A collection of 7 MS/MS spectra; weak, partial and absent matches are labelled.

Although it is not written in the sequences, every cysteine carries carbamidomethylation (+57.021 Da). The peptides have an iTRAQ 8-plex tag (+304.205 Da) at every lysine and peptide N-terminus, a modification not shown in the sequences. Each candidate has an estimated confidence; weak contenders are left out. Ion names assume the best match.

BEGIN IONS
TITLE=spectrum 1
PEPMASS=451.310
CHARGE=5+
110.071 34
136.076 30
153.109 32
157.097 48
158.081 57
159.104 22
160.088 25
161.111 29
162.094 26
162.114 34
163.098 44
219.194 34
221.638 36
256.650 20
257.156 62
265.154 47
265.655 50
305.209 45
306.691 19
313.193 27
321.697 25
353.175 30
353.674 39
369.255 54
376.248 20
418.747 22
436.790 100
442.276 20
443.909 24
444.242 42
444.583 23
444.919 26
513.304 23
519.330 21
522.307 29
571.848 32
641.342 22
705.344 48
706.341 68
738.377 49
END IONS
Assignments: no ion series assigned
Shortlist: no peptide assigned

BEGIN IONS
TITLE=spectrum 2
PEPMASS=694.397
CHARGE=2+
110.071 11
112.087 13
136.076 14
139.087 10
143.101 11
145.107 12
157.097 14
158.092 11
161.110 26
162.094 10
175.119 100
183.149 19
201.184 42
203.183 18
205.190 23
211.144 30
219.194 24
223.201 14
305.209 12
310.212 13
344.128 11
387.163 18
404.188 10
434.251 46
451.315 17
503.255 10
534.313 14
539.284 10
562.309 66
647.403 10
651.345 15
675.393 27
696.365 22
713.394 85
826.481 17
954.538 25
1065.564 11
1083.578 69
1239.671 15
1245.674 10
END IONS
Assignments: no ion series assigned
Shortlist: not identified

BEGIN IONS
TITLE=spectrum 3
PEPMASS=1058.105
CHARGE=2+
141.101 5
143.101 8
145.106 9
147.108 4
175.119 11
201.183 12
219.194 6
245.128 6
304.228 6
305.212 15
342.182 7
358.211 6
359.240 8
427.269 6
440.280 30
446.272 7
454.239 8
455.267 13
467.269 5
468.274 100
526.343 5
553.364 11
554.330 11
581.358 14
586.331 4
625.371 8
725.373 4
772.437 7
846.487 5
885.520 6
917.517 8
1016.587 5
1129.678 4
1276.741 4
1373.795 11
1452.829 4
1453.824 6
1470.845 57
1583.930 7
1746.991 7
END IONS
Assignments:
m/z 175.119: y1
m/z 305.212: whole tag
m/z 342.182: int. PPF
m/z 358.211: int. PFL
m/z 359.240: y3
m/z 440.280: a1
m/z 446.272: y4
m/z 455.267: int. IPPF
m/z 468.274: b1
m/z 553.364: a2
m/z 554.330: int. PPFLV
m/z 581.358: b2
m/z 586.331: y6-64
m/z 625.371: int. PPFLVA
m/z 846.487: y8-64
m/z 917.517: y9-64
m/z 1016.587: y10-64
m/z 1129.678: y11-64
m/z 1276.741: y12-64
m/z 1373.795: y13-64
m/z 1470.845: y14-64
m/z 1583.930: y15-64
Shortlist:
- YIPPFLVAFLGM[Oxidation]SALR (medium)

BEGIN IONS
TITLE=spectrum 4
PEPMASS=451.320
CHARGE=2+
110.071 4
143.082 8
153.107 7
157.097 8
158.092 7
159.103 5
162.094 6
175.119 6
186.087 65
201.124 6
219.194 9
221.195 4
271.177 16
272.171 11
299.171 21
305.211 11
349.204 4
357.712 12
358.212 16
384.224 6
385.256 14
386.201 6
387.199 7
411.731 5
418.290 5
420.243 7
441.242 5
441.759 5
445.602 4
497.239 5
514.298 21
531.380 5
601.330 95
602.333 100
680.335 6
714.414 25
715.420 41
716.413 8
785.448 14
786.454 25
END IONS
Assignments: no ion series assigned
Shortlist: no confident match

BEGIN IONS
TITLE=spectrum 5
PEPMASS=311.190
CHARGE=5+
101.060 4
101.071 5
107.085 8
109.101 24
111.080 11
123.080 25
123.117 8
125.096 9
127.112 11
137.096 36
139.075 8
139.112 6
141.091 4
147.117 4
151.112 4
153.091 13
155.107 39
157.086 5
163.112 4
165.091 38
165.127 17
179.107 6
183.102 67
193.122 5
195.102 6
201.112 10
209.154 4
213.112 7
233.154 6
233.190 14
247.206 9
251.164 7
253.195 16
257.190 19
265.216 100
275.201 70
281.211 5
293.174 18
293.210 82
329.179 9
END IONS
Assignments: no ion series assigned
Shortlist: none found

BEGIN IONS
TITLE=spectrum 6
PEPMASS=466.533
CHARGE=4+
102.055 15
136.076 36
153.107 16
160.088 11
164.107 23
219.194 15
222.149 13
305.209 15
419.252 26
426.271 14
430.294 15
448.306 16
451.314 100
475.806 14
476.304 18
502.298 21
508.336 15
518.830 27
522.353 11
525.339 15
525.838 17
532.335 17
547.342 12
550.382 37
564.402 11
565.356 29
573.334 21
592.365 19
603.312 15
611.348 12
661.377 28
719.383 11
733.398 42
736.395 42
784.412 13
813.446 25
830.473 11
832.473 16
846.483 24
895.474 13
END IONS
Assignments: no ion series assigned
Shortlist: unassigned

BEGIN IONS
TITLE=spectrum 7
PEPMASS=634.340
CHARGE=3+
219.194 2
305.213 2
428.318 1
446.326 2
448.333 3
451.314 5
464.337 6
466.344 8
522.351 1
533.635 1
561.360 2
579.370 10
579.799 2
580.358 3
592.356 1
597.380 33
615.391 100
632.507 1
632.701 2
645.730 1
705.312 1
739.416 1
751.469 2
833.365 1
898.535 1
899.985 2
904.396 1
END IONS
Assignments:
m/z 305.213: whole tag
m/z 705.312: y6
m/z 751.469: b4
m/z 833.365: y7
m/z 898.535: b5
m/z 904.396: y8
Shortlist:
- IVYAFVAQSNEEAR (fairly high)
Modified residues: only the fixed ones
Explained intensity: 4%
Bond coverage: 5 of 13
Source protein: UBX domain-containing protein (PHATRDRAFT_43033, B7FQE3)
Protein's organism: Phaeodactylum tricornutum

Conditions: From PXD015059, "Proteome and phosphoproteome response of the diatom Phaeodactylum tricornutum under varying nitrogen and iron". The sample material stems from Phaeodactylum tricornutum. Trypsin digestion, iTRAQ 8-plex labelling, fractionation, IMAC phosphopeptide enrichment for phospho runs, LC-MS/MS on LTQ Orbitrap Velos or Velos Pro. Digestion was done with trypsin. The mass spectrometer was LTQ Orbitrap Velos.